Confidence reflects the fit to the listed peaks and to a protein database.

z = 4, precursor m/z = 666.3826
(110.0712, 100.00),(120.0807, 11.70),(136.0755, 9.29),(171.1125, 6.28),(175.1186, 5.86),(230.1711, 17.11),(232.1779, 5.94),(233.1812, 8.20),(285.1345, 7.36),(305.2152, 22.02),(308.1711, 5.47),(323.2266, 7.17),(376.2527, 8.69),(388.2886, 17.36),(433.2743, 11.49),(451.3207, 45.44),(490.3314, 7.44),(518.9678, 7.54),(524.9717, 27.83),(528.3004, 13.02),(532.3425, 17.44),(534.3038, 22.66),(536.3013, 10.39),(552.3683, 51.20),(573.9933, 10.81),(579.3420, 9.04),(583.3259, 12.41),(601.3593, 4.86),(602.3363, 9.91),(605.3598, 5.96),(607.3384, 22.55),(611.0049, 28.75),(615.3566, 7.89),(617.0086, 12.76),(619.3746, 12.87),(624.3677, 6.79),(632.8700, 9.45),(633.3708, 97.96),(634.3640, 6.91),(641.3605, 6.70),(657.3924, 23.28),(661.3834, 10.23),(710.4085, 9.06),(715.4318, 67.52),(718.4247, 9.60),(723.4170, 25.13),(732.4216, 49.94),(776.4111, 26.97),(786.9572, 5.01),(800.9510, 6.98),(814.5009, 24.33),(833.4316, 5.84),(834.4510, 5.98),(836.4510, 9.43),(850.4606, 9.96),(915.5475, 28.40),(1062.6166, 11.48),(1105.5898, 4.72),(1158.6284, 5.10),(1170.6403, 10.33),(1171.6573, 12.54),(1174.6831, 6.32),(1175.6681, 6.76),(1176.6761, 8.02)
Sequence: (tmtpro)-AGVEN(deam)GK(tmtpro)PTHFTVYTK(tmtpro) (firm, 99%)
Molecular formula: C103[13C]21H195N23[15N]6O34
Monoisotopic mass: 2661.4948 Da
Error: +2.4 ppm
Bond coverage: 14 of 15
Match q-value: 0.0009
Source protein: Filamin-B (FLNB, O75369)
Species: Homo sapiens
Assignments: H immonium at 110.07, b(7)++ at 633.37, y(3) at 715.43, y(2) at 552.37, b(9)++ at 732.42, y(1) at 451.32, y(5) at 915.55, b(5) at 776.41, b(9)-H2O++ at 723.42, y(4) at 814.50, b(10)+++ at 534.30, cleaved tag at 305.22, b(3) at 532.34, b(12)+++ at 617.01, b(11)+++ at 583.33, F immonium at 120.08, b(2) at 433.27, y(6) at 1062.62, b(4) at 661.38, Y immonium at 136.08, b(1) at 376.25, int. GK(tmtpro) at 490.33, int. HF at 285.13, b(10)++ at 800.95, b(7)-H2O++ at 624.37, int. N(deam)GK(tmtpro) at 605.36, b(6) at 833.43

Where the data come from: The origin of the sample is Homo sapiens. The protease here was trypsin. Precursor fragmentation: HCD.